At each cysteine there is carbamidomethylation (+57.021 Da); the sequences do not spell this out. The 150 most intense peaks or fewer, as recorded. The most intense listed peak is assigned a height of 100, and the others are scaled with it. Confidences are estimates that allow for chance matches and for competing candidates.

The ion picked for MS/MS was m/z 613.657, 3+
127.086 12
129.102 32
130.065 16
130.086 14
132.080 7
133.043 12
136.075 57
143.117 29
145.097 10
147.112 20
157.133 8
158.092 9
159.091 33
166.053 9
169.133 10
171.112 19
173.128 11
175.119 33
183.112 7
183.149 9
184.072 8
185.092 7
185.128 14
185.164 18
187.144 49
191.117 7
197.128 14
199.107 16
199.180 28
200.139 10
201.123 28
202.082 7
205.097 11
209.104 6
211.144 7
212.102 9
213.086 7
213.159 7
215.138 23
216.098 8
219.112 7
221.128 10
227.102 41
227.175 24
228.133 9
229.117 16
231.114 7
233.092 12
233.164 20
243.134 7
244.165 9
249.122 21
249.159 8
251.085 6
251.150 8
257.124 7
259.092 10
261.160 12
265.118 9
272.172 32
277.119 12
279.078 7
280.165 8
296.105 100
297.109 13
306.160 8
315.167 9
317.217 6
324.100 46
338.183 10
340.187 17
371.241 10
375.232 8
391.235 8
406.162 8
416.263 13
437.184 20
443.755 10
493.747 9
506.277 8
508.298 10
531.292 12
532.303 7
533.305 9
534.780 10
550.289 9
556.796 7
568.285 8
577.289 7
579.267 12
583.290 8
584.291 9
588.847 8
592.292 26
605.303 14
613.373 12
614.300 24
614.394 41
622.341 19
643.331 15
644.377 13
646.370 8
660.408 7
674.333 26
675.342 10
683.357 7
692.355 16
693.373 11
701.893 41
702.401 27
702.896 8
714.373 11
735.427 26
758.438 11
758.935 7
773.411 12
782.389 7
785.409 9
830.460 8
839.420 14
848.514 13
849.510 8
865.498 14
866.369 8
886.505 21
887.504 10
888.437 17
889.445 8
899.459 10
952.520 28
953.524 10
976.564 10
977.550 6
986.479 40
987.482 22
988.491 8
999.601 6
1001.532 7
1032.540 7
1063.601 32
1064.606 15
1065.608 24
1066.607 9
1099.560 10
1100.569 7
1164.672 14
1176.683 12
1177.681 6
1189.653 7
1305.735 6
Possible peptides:
1) CYLPEISQLLNHVPR: 99%
PTMs: only the fixed ones | Calculated mass: 1837.9509 Da | Bonds covered: 13 of 14 | Protein match: AarF domain-containing protein kinase 1 (Adck1, Q9D0L4) | Location: 412-426 | Species: Mus musculus | Termini: one end was not made by the enzyme
Peak annotations: 133.043 a1+ | 136.075 immonium Y | 158.092 y1-NH3+ | 175.119 y1+ | 272.172 y2+ | 296.105 a2+ | 297.109 a2+ 13C | 324.100 b2+ | 340.187 internal LPE | 371.241 y3+ | 437.184 b3+ | 508.298 y4+ | 532.303 y9++ | 588.847 y10++ | 622.341 y5+ | 693.373 y12-NH3++ | 701.893 y12++ | 735.427 y6+ | 758.438 y13++ | 758.935 y13++ 13C | 848.514 y7+ | 849.510 y7+ 13C | 976.564 y8+ | 1063.601 y9+ | 1064.606 y9+ 13C | 1176.683 y10+ | 1177.681 y10+ 13C | 1305.735 y11+

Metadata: This one is from Mus musculus. Recorded for this sample: genotype: wild type. Peptides were produced with trypsin as the protease. Spectra were recorded on Q Exactive Plus using HCD fragmentation.